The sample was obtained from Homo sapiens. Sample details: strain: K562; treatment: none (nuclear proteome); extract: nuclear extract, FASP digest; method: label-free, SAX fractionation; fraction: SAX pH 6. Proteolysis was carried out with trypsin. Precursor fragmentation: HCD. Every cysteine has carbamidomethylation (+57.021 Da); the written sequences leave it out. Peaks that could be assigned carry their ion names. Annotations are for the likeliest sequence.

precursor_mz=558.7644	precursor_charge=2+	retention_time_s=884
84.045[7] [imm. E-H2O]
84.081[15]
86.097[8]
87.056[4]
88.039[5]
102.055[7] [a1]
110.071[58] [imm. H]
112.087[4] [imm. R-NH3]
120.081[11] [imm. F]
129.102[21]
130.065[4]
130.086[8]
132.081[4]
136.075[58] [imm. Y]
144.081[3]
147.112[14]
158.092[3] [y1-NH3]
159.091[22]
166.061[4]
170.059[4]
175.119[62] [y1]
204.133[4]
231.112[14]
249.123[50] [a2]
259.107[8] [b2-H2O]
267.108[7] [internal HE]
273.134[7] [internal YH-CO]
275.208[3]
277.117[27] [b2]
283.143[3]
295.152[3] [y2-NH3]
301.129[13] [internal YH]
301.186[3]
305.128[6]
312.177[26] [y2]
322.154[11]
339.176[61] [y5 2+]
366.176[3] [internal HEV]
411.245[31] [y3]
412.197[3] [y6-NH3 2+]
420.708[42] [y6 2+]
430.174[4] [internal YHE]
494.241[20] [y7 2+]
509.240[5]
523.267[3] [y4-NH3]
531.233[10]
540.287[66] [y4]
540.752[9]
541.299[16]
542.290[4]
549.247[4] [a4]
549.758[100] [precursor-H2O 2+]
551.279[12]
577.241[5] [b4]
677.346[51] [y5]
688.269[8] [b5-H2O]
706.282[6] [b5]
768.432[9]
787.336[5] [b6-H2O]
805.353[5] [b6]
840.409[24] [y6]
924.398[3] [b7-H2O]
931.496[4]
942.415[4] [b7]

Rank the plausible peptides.
EFYHEVHR
Posterior probability: 99%

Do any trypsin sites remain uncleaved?
There are none.

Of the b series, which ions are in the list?
b2, b4, b5, b6 and b7.